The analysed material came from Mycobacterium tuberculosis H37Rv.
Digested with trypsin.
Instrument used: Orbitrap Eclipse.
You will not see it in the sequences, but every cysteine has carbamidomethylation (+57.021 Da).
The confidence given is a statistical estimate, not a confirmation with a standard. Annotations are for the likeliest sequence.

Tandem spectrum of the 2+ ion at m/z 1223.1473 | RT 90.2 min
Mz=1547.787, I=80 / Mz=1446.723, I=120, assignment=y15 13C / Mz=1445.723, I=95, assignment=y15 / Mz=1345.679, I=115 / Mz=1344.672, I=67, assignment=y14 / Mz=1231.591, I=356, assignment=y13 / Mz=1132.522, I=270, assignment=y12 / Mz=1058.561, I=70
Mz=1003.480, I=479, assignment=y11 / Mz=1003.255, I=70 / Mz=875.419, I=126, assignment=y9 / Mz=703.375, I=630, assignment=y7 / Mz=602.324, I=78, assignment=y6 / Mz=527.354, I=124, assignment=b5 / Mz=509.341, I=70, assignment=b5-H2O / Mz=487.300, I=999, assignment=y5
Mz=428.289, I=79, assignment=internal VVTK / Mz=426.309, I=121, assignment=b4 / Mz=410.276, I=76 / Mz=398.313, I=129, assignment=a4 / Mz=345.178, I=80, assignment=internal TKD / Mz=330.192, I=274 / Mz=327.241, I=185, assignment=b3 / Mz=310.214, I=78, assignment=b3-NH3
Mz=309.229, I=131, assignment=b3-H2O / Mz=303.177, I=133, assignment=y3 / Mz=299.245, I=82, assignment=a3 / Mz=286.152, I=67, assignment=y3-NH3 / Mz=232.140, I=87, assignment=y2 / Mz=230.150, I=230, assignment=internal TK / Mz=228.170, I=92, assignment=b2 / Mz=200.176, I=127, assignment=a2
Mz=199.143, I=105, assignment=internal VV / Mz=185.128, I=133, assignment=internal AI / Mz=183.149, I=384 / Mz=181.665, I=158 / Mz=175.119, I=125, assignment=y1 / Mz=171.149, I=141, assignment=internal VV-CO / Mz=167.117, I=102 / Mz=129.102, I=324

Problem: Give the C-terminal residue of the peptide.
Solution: Arginine [R].

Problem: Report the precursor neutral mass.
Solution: In daltons, 2444.280, from (m/z − 1.00728) × 2.

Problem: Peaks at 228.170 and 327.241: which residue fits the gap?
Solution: That is a gap of 99.071, so it matches valine (V) (residue mass 99.068).

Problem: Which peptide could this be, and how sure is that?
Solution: KVVVTKDETTIVEGAGDTDAIAGR
Estimated confidence: 99%

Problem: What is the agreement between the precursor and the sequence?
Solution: Theoretical m/z 1223.1452; mass error +1.7 ppm.

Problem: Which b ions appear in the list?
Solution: b2, b3, b4 and b5.

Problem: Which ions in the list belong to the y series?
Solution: y1, y2, y3, y5, y6, y7, y9, y11, y12, y13, y14 and y15.

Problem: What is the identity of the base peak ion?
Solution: The signal at m/z 487.300 corresponds to y5, namely the last 5 residues (AIAGR), charge 1+.